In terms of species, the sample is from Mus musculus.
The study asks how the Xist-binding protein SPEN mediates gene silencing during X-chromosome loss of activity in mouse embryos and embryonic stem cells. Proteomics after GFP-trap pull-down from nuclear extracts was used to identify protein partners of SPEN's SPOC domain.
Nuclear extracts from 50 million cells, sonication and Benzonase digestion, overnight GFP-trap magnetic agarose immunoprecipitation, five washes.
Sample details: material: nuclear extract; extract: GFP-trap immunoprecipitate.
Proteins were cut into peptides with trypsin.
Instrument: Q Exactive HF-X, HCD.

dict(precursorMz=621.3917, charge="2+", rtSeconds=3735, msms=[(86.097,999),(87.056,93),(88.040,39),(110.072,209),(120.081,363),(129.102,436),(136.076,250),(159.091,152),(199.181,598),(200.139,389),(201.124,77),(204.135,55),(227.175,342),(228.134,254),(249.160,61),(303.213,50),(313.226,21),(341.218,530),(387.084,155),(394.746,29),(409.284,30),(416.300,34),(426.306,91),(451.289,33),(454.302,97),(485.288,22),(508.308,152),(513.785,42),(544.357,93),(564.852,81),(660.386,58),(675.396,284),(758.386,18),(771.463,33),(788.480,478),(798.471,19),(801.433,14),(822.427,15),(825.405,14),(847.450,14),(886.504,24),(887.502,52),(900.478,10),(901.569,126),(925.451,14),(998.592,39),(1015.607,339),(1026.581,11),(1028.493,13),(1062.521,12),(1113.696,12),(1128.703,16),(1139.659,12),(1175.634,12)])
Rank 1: LLNILMQLRK - 0.99
Calculated mass: 1240.7689 Da; Precursor error: -0.1 ppm; Intensity explained: 76%; Bond coverage: 8 of 9; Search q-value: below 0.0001; Order taken from the database: R9-K10
Peak labels:
* 86.097 = immonium L/I
* 87.056 = immonium N
* 129.102 = y1-H2O+
* 199.181 = a2+
* 200.139 = internal-LN-CO
* 227.175 = b2+
* 228.134 = internal-LN
* 303.213 = y2+
* 313.226 = a3+
* 341.218 = b3+
* 394.746 = y6++
* 416.300 = y3+
* 426.306 = a4+
* 451.289 = y7++
* 454.302 = b4+
* 508.308 = y8++
* 544.357 = y4+
* 564.852 = y9++
* 675.396 = y5+
* 771.463 = y6-NH3+
* 788.480 = y6+
* 901.569 = y7+
* 998.592 = y8-NH3+
* 1015.607 = y8+
* 1128.703 = y9+